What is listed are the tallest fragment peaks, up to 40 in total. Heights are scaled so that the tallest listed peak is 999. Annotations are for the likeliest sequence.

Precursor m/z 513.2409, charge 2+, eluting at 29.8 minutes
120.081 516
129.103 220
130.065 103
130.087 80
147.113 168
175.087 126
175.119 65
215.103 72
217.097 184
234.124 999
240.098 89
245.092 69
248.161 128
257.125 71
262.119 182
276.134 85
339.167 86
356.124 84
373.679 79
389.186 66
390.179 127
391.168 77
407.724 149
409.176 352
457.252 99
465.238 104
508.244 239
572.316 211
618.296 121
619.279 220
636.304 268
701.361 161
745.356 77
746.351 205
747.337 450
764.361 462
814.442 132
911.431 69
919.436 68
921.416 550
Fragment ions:
y_1 +K: 147.113
y_2 +T: 248.161
y_5 +Q(+0.98)VC(+57.02): 636.304
y_6 +Q: 764.361
y_7 +F: 911.431
b_2 +NF: 262.119
b_3 +Q: 390.179
b_5 +Q(+0.98)V: 618.296
y_1-18: 129.103
y_1-17: 130.087
y_3-17: 391.168
y_5-17: 619.279
y_6-18: 746.351
y_6-17: 747.337
y_6-18^2: 373.679
b_2-17: 245.092
a_2: 234.124
int(FQ): 276.134
immonium F: 120.081
Rank 1: NFQQ(+0.98)VC(+57.02)TK (prob. 99%)
Modifications: deamidation on Q4 and carbamidomethylation on C6 | Elemental formula: C43H68N12O15S | Monoisotopic mass: 1024.4648 Da | Intensity explained: 59% | Protein match: MOB kinase activator 3C (MOB3C, Q70IA8) | Location: 146-153

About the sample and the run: The sample under study is from Homo sapiens. The protease used was trypsin. The data were collected using HCD fragmentation.